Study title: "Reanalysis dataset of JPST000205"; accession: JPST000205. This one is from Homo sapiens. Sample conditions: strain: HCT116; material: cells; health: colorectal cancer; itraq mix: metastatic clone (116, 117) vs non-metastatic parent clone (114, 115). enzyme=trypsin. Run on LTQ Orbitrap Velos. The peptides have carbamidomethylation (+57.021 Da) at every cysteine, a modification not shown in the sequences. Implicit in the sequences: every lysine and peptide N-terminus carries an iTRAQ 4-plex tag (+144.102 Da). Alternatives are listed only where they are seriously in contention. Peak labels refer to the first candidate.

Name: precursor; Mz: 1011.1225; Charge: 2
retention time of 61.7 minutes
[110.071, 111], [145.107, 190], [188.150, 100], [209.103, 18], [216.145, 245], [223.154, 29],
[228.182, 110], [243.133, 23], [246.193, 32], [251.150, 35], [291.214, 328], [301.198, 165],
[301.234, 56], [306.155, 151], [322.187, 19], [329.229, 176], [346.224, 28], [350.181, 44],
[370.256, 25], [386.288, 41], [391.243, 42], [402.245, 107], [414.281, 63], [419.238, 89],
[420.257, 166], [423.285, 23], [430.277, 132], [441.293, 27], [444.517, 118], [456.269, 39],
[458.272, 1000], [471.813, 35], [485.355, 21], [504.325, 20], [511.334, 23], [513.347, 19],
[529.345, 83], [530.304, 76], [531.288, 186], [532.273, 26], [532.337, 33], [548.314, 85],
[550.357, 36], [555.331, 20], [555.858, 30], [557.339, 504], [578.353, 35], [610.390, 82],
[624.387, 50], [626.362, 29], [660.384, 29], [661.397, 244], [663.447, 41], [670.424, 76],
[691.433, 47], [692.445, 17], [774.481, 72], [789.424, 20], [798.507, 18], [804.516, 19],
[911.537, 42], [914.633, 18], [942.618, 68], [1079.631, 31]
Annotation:
m/z 291.214: y1 +K
m/z 420.257: y2 +E
m/z 548.314: y3 +Q
m/z 661.397: y4 +L
m/z 774.481: y5 +I
m/z 911.537: y6 +H
m/z 1079.631: y8 +PA
m/z 216.145: b1 +A
m/z 329.229: b2 +L
m/z 458.272: b3 +E
m/z 557.339: b4 +V
m/z 670.424: b5 +I
m/z 942.618: b6 +K
m/z 555.858: b8(2+) +PA
m/z 624.387: b9(2+) +H
m/z 402.245: y2-H2O
m/z 530.304: y3-H2O
m/z 531.288: y3-NH3
m/z 511.334: b7-H2O(2+)
m/z 188.150: a1
m/z 301.234: a2
m/z 430.277: a3
m/z 529.345: a4
m/z 209.103: internal AH
m/z 223.154: internal HI-CO
m/z 243.133: internal LE
m/z 251.150: internal HI
m/z 306.155: internal PAH
m/z 322.187: internal AHI
m/z 370.256: internal KP
m/z 386.288: internal IK
m/z 419.238: internal PAHI
m/z 441.293: internal KPA
m/z 485.355: internal VIK
m/z 578.353: internal KPAH
m/z 660.384: internal PAHILQ
m/z 110.071: imm H
Leading candidate: ALEVIKPAHILQEK
P(correct): 99%
Modifications: only the fixed ones
Monoisotopic mass: 2020.2410 Da
Matched intensity: 77%
Backbone bonds with an ion: 12 of 13
Protein: Eukaryotic translation initiation factor 3 subunit A (EIF3A, Q14152)
Protein positions: 533-546
Organism: Homo sapiens